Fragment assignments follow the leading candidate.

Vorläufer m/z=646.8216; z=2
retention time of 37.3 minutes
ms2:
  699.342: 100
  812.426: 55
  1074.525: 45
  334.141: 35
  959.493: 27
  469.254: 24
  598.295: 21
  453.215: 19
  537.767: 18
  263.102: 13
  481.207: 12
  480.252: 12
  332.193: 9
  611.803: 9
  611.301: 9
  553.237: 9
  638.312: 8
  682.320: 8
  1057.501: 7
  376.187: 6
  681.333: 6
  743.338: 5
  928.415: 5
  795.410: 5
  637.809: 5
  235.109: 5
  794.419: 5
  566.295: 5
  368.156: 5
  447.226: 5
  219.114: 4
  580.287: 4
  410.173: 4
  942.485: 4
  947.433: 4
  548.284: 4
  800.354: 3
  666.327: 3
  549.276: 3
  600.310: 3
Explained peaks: no ion series assigned
Ranked matches: no reliable match
Observed mass: 1291.629 Da

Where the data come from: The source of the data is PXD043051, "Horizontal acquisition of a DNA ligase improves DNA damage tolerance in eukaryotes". Organism of origin: Adineta vaga. Recorded for this sample: material: whole animal soluble protein extract. Protease used: trypsin. MS used: timsTOF Pro.